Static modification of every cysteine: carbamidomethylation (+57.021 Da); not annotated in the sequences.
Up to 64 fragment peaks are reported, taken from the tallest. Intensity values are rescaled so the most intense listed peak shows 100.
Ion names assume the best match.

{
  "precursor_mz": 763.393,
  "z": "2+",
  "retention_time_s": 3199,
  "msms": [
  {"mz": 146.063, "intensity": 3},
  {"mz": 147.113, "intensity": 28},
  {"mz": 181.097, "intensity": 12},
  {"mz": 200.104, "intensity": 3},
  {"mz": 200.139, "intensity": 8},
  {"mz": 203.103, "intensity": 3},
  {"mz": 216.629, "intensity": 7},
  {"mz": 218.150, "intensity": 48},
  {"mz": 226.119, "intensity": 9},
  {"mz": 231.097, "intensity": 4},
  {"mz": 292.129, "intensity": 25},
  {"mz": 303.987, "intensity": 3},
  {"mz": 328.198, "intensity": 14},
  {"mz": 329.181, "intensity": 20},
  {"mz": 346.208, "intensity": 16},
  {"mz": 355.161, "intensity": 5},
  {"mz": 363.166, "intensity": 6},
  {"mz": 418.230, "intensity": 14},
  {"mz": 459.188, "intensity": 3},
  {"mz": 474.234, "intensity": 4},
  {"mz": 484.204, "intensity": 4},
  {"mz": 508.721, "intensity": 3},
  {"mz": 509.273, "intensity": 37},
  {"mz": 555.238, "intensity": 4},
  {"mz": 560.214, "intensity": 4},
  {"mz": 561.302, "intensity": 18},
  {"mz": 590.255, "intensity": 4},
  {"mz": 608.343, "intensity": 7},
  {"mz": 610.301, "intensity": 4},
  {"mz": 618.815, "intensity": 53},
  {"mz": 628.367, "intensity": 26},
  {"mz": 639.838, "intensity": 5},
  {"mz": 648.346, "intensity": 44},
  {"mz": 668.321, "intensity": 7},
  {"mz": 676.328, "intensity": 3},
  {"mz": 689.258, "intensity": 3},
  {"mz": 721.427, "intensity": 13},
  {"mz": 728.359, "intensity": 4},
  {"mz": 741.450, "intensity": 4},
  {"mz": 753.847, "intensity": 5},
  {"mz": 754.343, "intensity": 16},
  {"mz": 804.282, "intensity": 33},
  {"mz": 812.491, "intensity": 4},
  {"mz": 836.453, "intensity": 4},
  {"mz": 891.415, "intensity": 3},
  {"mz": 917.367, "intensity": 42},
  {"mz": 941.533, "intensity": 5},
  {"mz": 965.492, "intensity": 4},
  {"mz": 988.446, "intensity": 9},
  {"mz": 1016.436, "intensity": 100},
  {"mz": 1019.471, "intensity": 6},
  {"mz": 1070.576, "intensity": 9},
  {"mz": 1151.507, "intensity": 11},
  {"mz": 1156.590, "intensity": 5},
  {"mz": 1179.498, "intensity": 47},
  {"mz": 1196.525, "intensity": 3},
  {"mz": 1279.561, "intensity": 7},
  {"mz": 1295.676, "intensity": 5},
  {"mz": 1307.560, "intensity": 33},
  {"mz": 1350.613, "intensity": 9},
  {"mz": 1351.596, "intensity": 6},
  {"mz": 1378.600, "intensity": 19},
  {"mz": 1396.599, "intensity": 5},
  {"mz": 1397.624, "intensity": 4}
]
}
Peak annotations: y1 = 147.113; a2 = 203.103; b2 = 231.097; y4 = 418.230; y6 = 628.367; y12-NH3++ = 639.838; y12++ = 648.346; y7 = 741.450; y8 = 812.491; y9 = 941.533; y10 = 1070.576; y12 = 1295.676
Leading candidate: TEPQEEAIPLPSSK [0.99]
PTMs: none; Chemical formula: C66H108N16O25; Bond coverage: 8 of 13; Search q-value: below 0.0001; From protein: DNA-directed RNA polymerase I subunit RPA34 (POLR1G, F6QVL1); Position in protein: 326-339; Observed mass: 1524.771 Da; Order not shown by the fragments: T1-E2, P3-Q4, P9-L10, P11-S13

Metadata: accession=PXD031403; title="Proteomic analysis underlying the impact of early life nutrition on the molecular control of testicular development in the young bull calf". Sample source (organism): Bos taurus. Sample details: material: testes parenchyma. Peptides were generated by digestion with trypsin. Instrument: Q Exactive (fragmentation by HCD).